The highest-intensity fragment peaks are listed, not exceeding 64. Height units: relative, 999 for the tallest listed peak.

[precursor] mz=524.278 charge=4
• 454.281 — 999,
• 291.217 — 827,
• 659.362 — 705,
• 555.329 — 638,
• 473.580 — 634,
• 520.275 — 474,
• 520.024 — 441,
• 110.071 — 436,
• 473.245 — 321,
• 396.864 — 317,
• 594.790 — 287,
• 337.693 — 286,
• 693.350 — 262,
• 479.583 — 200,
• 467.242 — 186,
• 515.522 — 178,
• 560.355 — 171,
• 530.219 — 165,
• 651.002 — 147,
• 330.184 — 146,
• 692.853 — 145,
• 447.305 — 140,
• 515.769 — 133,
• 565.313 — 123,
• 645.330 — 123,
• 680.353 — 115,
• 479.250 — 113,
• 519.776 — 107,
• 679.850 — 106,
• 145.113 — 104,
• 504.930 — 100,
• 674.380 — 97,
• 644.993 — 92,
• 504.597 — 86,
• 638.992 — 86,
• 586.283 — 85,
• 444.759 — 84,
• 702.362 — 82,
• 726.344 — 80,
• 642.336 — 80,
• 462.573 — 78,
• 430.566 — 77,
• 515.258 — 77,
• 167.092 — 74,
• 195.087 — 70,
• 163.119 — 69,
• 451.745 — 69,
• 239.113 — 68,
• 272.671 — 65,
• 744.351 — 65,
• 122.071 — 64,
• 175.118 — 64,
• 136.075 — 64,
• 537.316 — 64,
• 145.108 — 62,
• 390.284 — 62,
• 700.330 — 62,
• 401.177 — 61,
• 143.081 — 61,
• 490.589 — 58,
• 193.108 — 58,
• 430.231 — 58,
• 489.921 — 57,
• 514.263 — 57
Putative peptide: (+144.10)-SVGRDEREDITHTYK(+144.10) (good)
Mods: an iTRAQ 4-plex tag on the N-terminus and an iTRAQ 4-plex tag on K15 | Formula: C83[13C]6H144N26[15N]2O30 | Cleavages seen: 6 of 14 | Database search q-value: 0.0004
Peak labels:
454.281 → y2
291.217 → y1
659.362 → b5
555.329 → y3
520.275 → prec-NH3++++ 13C
520.024 → prec-NH3++++
110.071 → immonium H
396.864 → b9+++
594.790 → b9++
337.693 → y4-H2O++
693.350 → b11-NH3++
530.219 → internal-DERE
330.184 → b5++
692.853 → b11-H2O++
645.330 → y9-NH3++
479.250 → y10+++
519.776 → prec-H2O++++
674.380 → y4-H2O
586.283 → b9-NH3++
444.759 → y6-H2O++
642.336 → b5-NH3
239.113 → internal-TH
272.671 → b4++
136.075 → immonium Y
537.316 → y3-H2O
401.177 → internal-RDE
514.263 → internal-REDI

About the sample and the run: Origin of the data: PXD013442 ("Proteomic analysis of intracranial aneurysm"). Sample organism: Homo sapiens. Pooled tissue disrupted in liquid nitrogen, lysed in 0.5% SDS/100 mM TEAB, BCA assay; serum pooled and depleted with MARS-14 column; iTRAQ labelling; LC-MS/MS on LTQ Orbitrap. Experimental condition: material: brain vessel tissue; groups in itraq mix: control and three intracranial aneurysm subgroups (pooled). Protein digestion was performed with trypsin. Acquisition details: instrument LTQ Orbitrap, fragmentation HCD.